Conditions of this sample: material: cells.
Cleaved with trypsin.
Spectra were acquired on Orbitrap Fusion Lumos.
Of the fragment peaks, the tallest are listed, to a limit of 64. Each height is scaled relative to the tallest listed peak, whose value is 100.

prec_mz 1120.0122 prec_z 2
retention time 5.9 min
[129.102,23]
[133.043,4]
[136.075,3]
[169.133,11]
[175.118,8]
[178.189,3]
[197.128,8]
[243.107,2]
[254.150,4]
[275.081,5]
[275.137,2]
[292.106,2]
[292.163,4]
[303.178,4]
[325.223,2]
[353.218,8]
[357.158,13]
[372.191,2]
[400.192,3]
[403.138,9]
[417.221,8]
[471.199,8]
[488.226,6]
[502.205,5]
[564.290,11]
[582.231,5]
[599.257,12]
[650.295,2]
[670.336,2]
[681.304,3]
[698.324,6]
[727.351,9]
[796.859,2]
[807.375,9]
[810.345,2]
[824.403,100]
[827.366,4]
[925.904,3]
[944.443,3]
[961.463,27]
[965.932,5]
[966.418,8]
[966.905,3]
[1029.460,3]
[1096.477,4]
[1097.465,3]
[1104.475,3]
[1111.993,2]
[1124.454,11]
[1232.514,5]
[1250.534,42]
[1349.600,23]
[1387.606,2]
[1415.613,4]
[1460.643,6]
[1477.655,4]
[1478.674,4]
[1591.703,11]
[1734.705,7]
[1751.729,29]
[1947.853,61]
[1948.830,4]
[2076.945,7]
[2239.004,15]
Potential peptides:
#1 YKPVC(cam)NQVEC(cam)HPYFNQR | 0.99
Mods: carbamidomethylation on C5 and carbamidomethylation on C10; Calculated mass: 2238.0099 Da; Matched intensity: 80%; Bond coverage: 14 of 16; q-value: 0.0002
Fragment matches: 824.403 (y6), 1947.853 (y15), 1250.534 (y9), 1751.729 (y13), 961.463 (y7), 1349.600 (y10), 2239.004 (parent), 357.158 (internal PVC(cam)), 599.257 (internal PVC(cam)NQ), 169.133 (internal PV-CO), 1591.703 (y12), 564.290 (y4), 403.138 (internal C(cam)NQ), 807.375 (y6-NH3), 727.351 (y5), 417.221 (y3), 471.199 (internal PVC(cam)N), 175.118 (y1), 197.128 (internal PV), 1734.705 (y13-NH3), 1460.643 (y11-NH3), 698.324 (internal PVC(cam)NQV), 502.205 (internal VC(cam)NQ), 275.081 (internal C(cam)N), 1232.514 (y9-H2O), 292.163 (b2), 303.178 (y2), 1477.655 (y11), 1415.613 (b11), 133.043 (imm. C(cam)), 944.443 (y7-NH3), 136.075 (imm. Y), 1104.475 (y8-NH3), 400.192 (y3-NH3), 925.904 (y14++), 243.107 (internal NQ), 650.295 (internal PYFNQ), 275.137 (b2-NH3), 372.191 (b3-NH3), 325.223 (internal KPV)